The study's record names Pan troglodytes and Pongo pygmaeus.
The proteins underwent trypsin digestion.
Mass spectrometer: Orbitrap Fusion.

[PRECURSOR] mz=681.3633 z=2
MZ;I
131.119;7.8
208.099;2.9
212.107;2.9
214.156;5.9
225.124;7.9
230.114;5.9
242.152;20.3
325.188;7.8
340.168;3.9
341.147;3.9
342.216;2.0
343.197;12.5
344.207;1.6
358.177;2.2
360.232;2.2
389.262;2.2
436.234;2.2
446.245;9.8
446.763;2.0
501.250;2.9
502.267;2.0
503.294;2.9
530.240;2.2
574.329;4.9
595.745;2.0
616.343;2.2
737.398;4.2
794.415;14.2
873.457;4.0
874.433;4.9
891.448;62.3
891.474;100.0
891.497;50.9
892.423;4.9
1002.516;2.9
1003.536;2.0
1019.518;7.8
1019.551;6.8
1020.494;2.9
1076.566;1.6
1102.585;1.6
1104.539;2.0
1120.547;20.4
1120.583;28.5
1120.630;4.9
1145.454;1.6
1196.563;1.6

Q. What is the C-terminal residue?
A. Arginine (R)

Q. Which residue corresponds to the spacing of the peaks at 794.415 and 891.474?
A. The interval measures 97.059 and matches proline (P), residue mass 97.053.

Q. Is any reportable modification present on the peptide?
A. No modifications to list.

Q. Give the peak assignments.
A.
891.47: y8
1120.58: y10
242.15: b2
794.42: y7
343.20: b3
446.25: y8^2+
225.12: b2-17
325.19: b3-18
1019.52: y9
214.16: a2
230.11: QT internal
574.33: y5
874.43: y8-17
737.40: y6
873.46: y8-18
1002.52: y9-17
503.29: y4
358.18: QTQ internal
1102.59: y10-18

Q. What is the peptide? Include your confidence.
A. IQTQPGYANTLR - firm

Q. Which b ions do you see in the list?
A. b2 and b3.